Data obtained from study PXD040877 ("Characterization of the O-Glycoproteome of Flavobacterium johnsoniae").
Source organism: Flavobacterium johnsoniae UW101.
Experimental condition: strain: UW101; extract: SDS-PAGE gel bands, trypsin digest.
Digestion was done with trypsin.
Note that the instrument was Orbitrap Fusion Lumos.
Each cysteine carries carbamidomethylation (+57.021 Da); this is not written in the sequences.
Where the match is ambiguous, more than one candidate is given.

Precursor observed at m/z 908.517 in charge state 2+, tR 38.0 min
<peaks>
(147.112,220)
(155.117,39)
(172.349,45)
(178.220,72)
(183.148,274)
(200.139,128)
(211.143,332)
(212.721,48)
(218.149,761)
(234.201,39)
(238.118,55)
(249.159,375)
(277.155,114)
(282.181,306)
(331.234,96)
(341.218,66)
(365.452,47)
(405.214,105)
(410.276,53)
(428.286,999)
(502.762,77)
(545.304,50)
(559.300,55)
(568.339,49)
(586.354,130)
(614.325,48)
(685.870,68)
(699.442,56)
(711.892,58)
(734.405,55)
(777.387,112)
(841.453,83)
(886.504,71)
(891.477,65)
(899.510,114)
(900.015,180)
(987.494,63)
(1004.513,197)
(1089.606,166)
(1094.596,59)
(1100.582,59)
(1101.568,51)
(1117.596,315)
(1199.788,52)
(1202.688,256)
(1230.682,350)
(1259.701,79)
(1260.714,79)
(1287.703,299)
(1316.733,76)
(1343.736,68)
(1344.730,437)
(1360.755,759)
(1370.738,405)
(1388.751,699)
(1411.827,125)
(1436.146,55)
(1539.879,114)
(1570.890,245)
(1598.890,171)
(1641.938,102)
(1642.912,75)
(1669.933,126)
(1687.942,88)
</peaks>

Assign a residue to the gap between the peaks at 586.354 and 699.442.
Measured gap 113.088 versus residue mass 113.084: a match to leucine or isoleucine (L/I).

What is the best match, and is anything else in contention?
  YIQSERLNLLGTPLAK (99%)

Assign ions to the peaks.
{"147.11": "y1", "183.15": "internal PL-28", "200.14": "y2-18", "211.14": "internal PL", "218.15": "y2", "249.16": "a2", "277.16": "b2", "282.18": "internal PLA", "331.23": "y3", "341.22": "internal LNL", "405.21": "b3", "410.28": "y4-18", "428.29": "y4", "502.76": "b8^2", "559.30": "b9^2", "568.34": "y6-18", "586.35": "y6", "685.87": "b12-18^2", "699.44": "y7", "734.41": "b13-18^2", "777.39": "b6", "899.51": "precursor-18^2", "900.02": "precursor-17^2", "987.49": "b8-17", "1004.51": "b8", "1089.61": "a9", "1100.58": "b9-17", "1117.60": "b9", "1202.69": "a10", "1230.68": "b10", "1259.70": "a11", "1260.71": "a11 M+1", "1287.70": "b11", "1360.76": "a12", "1370.74": "b12-18", "1388.75": "b12", "1411.83": "y13", "1539.88": "y14", "1570.89": "a14", "1598.89": "b14", "1641.94": "a15", "1669.93": "b15"}